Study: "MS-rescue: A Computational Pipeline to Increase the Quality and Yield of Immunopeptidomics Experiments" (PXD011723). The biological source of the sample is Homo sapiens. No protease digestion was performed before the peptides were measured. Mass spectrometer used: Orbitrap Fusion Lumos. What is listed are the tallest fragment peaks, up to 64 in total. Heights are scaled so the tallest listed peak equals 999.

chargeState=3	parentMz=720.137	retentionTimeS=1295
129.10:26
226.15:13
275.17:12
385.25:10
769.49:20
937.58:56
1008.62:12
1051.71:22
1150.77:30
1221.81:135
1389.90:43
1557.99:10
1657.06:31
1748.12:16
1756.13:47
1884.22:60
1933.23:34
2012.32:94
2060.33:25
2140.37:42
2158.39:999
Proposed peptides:
1. PKGKKAKGKKVAPAPAVVKKQ (confidence 99%)
PTMs: none
Chemical formula: C99H180N30O23
Cleavages seen: 11 of 20
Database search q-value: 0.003
Source protein: Large ribosomal subunit protein eL8 (RPL7A, P62424)
Organism: Homo sapiens
Residues the ladder does not order: P1-K2, G3-K4, K5-K10, P13-A14, P15-A16
Peak annotations: 226.15 b2+, 275.17 y2+, 385.25 y7++, 769.49 y7+, 937.58 y9+, 1008.62 y10+, 1051.71 b10+, 1150.77 b11+, 1221.81 b12+, 1389.90 b14+, 1557.99 b16+, 1657.06 b17+, 1748.12 y17+, 1756.13 b18+, 1884.22 b19+, 1933.23 y19+, 2012.32 b20+, 2158.39 prec+